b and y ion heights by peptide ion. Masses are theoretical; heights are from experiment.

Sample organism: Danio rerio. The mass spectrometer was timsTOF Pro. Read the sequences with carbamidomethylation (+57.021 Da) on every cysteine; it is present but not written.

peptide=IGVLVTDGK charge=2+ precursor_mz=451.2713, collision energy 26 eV
204.134 <171> <y2>
270.181 <139> <b3>
319.161 <203> <y3>
383.265 <75> <b4>
420.209 <999> <y4>
519.277 <988> <y5>
632.361 <967> <y6>
731.430 <214> <y7>
788.451 <796> <y8>

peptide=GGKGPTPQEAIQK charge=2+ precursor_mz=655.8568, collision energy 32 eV
243.145 <158> <b3>
275.171 <177> <y2>
300.167 <874> <b4>
388.255 <302> <y3>
397.219 <263> <b5>
459.293 <158> <y4>
498.267 <526> <b6>
588.335 <302> <y5>
595.320 <177> <b7>
716.394 <302> <y6>
723.378 <171> <b8>
813.446 <999> <y7>
852.421 <270> <b9>
914.494 <243> <y8>
923.458 <361> <b10>
1011.547 <500> <y9>
1036.542 <322> <b11>
1068.568 <309> <y10>
1164.601 <79> <b12>

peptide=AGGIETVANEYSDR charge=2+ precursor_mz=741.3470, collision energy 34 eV
290.146 <529> <y2>
299.171 <999> <b4>
377.178 <341> <y3>
428.214 <329> <b5>
529.262 <294> <b6>
540.241 <646> <y4>
628.330 <247> <b7>
669.284 <470> <y5>
699.367 <540> <b8>
783.327 <823> <y6>
813.410 <364> <b9>
854.364 <552> <y7>
942.453 <106> <b10>
953.432 <259> <y8>
1054.480 <153> <y9>
1183.523 <517> <y10>
1353.628 <400> <y12>

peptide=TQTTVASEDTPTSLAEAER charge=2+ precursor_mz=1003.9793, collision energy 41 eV
230.114 <517> <b2>
304.162 <370> <y2>
331.161 <404> <b3>
375.199 <763> <y3>
432.209 <999> <b4>
504.241 <831> <y4>
531.277 <370> <b5>
575.278 <550> <y5>
602.314 <550> <b6>
688.362 <213> <y6>
689.346 <393> <b7>
775.394 <135> <y7>
818.389 <404> <b8>
876.442 <258> <y8>
933.416 <157> <b9>
973.495 <539> <y9>
1034.464 <101> <b10>
1074.543 <303> <y10>
1189.570 <292> <y11>
1318.612 <112> <y12>
1319.596 <314> <b13>
1405.644 <202> <y13>
1476.681 <404> <y14>

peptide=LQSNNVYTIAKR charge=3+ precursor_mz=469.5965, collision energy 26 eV
242.150 <186> <b2>
294.695 <260> <y5 2+>
303.214 <270> <y2>
374.251 <400> <y3>
376.227 <273> <y6 2+>
443.225 <151> <b4>
482.782 <396> <y8 2+>
487.335 <326> <y4>
539.804 <165> <y9 2+>
557.268 <435> <b5>
583.320 <337> <y10 2+>
588.383 <999> <y5>
616.835 <175> <b11 2+>
647.349 <172> <y11 2+>
656.336 <123> <b6>
751.446 <701> <y6>
819.400 <67> <b7>
850.515 <144> <y7>
964.557 <112> <y8>
1078.600 <70> <y9>

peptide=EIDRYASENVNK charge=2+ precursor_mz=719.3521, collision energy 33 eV
261.156 <999> <y2>
360.224 <651> <y3>
474.267 <560> <y4>
514.262 <424> <b4>
603.310 <560> <y5>
677.325 <696> <b5>
690.342 <136> <y6>
748.362 <923> <b6>
761.379 <212> <y7>
835.394 <666> <b7>
924.442 <303> <y8>
964.437 <272> <b8>
1078.480 <197> <b9>
1177.548 <182> <b10>
1291.591 <500> <b11>

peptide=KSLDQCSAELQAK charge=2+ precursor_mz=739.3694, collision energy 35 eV
216.134 <257> <b2>
218.150 <361> <y2>
329.218 <86> <b3>
346.208 <447> <y3>
444.245 <999> <b4>
459.293 <961> <y4>
572.304 <818> <b5>
588.335 <409> <y5>
659.372 <361> <y6>
732.334 <400> <b6>
746.404 <533> <y7>
819.367 <390> <b7>
890.404 <304> <b8>
906.435 <304> <y8>
1019.446 <190> <b9>
1034.494 <105> <y9>
1132.530 <171> <b10>
1149.521 <466> <y10>
1260.589 <314> <b11>
1262.604 <209> <y11>
1331.626 <181> <b12>
1349.637 <86> <y12>